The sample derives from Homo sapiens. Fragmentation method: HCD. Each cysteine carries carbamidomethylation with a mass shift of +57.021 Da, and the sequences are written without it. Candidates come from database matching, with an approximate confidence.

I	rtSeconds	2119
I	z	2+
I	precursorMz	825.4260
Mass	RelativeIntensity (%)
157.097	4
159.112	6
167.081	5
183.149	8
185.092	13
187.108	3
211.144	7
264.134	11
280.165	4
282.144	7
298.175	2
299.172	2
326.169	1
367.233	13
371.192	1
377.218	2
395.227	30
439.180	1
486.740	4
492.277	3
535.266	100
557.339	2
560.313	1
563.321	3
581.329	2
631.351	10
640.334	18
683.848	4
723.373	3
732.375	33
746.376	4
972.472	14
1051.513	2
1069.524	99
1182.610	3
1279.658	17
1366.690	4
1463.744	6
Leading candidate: SVPSPLPPEDAGTGGLR
Confidence: firm
Modifications: none
Calculated monoisotopic mass: 1648.8420 Da
Precursor mass error: -2.8 ppm
Share of listed intensity explained: 96%
Cleavages seen: 9 of 16
Protein: Phostensin (PPP1R18, Q6NYC8)
Precursor neutral mass: 1648.837 Da
Stretches of unproven order: S1-V2, P8-E9, G12-R17
Labelled peaks:
157.097 → int PS-CO
159.112 → a2
167.081 → int PS-H2O
183.149 → int PL-CO
185.092 → int PS
187.108 → b2
211.144 → int PL
264.134 → int PSP-H2O
280.165 → int SPL-H2O
282.144 → int PSP
298.175 → int SPL
371.192 → b4
395.227 → int PSPL
439.180 → int PPED
486.740 → y10²⁺
492.277 → int PSPLP
535.266 → y11²⁺
560.313 → y6
563.321 → b6-H2O
581.329 → b6
631.351 → y7
640.334 → y13²⁺
683.848 → y14²⁺
723.373 → y15-H2O²⁺
732.375 → y15²⁺
746.376 → y8
972.472 → y10
1051.513 → y11-H2O
1069.524 → y11
1182.610 → y12
1279.658 → y13
1366.690 → y14
1463.744 → y15